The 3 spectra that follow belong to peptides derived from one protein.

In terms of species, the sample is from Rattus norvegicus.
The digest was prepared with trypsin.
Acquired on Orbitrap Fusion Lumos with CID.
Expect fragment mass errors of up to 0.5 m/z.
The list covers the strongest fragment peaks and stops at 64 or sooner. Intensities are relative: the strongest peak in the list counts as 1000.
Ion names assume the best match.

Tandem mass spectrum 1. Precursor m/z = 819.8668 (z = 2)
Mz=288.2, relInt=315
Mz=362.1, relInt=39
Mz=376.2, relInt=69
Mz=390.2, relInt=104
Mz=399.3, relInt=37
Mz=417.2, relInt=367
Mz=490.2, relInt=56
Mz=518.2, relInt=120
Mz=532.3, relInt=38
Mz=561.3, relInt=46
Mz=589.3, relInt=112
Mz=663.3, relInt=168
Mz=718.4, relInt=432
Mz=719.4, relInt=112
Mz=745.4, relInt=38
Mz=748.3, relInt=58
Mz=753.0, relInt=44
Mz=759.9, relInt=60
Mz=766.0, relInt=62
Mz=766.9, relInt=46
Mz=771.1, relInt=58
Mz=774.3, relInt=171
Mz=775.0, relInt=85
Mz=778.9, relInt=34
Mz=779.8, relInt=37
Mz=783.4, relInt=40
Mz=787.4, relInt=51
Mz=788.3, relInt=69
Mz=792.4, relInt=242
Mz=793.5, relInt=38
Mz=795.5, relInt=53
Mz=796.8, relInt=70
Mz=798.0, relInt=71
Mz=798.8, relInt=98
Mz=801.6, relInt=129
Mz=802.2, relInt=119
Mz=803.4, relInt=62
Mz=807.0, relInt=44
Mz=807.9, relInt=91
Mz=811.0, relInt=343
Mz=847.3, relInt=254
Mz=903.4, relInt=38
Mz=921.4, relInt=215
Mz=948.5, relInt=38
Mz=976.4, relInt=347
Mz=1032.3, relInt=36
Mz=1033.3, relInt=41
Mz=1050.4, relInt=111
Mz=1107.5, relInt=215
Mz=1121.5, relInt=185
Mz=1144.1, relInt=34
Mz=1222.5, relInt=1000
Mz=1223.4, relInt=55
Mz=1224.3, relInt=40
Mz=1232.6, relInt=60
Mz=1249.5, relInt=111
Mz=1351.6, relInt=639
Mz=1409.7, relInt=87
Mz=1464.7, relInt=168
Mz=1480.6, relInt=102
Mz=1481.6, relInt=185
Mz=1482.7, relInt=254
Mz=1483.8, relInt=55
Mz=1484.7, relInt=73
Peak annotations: 1222.5 [b8], 1351.6 [b9], 718.4 [b4], 417.2 [y3], 976.4 [b6], 811.0 [parent-H2O²⁺], 288.2 [y2], 847.3 [b5], 792.4 [y6], 921.4 [y7], 1107.5 [b7], 1121.5 [y9], 774.3 [y6-H2O], 663.3 [y5], 1464.7 [b10], 518.2 [b2], 719.4 [b4 13C], 589.3 [b3], 1249.5 [y10], 1050.4 [y8], 390.2 [b1], 1232.6 [y10-NH3], 490.2 [a2], 1223.4 [b8 13C], 1033.3 [y8-NH3], 362.1 [a1], 532.3 [y4], 903.4 [y7-H2O], 793.5 [y6 13C], 948.5 [a6], 399.3 [y3-H2O]
Candidates, best first:
#1 [+229.1629]-C[+57.0215]QAEEEMDEIR | confident, 99%

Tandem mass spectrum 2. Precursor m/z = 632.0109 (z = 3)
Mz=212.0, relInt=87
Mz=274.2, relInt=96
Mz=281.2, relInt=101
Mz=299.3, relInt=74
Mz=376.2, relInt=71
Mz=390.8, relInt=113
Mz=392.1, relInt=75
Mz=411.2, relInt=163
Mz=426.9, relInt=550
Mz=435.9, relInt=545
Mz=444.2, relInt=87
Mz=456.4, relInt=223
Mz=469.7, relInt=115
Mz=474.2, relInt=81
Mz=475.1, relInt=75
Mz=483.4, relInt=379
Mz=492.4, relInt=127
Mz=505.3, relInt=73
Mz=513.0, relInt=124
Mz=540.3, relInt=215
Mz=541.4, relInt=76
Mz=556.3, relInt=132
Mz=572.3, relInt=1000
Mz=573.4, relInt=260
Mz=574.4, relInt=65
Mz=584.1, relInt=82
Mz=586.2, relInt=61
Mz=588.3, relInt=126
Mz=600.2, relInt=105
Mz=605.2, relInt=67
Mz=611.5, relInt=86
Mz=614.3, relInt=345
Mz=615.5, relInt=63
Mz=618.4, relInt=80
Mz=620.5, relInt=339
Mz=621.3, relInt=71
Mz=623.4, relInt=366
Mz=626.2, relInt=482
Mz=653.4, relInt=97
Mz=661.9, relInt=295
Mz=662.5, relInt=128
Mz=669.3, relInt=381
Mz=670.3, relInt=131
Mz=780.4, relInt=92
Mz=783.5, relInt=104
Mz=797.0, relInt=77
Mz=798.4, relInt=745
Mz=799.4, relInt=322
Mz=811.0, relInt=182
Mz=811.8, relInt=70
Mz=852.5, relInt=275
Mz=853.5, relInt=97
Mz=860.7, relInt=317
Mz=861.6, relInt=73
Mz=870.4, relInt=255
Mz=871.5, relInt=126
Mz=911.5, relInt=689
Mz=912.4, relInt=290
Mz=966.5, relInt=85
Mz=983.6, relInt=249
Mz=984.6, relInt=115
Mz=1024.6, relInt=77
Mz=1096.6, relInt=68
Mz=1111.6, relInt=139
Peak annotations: 572.3 [b3], 798.4 [y6], 911.5 [y7], 626.2 [parent-H2O³⁺], 669.3 [y5], 483.4 [b7-H2O²⁺], 799.4 [y6 13C], 860.7 [b13²⁺], 661.9 [y11²⁺], 912.4 [y7 13C], 852.5 [b6-H2O], 573.4 [b3 13C], 870.4 [b6], 983.6 [b7], 456.4 [y7²⁺], 540.3 [y4], 811.0 [b12²⁺], 411.2 [y3], 1111.6 [y9], 556.3 [y9²⁺], 670.3 [y5 13C], 492.4 [b7²⁺], 871.5 [b6 13C], 513.0 [y8²⁺], 984.6 [b7 13C], 783.5 [b5], 274.2 [y2], 780.4 [y6-H2O], 444.2 [b2], 966.5 [b7-NH3], 1024.6 [y8], 541.4 [y4 13C], 1096.6 [b8]
Candidates, best first:
#1 [+229.1629]-TLQPNSLLEEEHVR | confident, 99%

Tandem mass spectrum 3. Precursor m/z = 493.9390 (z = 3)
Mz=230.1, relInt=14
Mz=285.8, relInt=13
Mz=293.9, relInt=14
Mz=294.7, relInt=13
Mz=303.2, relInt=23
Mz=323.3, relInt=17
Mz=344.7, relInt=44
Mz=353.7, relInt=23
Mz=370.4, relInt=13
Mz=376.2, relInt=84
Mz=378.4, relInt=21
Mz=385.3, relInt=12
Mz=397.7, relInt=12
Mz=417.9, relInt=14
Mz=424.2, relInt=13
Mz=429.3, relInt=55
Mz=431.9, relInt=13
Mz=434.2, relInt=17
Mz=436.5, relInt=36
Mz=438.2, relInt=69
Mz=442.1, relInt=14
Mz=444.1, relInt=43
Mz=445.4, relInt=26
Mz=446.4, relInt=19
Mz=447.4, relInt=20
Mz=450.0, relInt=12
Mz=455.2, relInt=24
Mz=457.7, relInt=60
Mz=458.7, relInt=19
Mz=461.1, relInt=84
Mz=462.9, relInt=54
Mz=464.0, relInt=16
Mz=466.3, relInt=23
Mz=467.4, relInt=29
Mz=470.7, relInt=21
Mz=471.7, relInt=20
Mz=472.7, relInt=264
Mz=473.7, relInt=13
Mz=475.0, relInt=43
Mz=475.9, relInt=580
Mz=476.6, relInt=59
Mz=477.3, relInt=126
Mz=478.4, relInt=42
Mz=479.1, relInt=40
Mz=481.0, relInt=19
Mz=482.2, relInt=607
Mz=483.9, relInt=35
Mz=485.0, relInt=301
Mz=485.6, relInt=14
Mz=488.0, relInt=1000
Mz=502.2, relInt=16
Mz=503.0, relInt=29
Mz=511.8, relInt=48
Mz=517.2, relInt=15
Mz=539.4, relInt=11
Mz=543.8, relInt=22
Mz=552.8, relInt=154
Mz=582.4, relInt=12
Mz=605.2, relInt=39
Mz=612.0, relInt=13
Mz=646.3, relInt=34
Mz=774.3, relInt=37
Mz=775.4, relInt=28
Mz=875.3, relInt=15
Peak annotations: 488.0 [parent-H2O³⁺], 482.2 [y6²⁺], 477.3 [y2], 376.2 [y1], 438.2 [b6²⁺], 429.3 [b6-H2O²⁺], 478.4 [y2 13C], 774.3 [b5], 646.3 [b4], 353.7 [y4²⁺], 303.2 [y3²⁺]
Candidates, best first:
#1 [+229.1629]-EASEQTQTK[+229.1629] | confident, 99%

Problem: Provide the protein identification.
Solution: peptidylprolyl isomerase (Fkbp15, A0A8I6A7U0).

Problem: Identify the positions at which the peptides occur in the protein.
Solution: EASEQTQTK (699-707), CQAEEEMDEIR (755-765), TLQPNSLLEEEHVR (1065-1078).

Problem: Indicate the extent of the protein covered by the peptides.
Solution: Coverage: 34 of 1215 residues, 3%.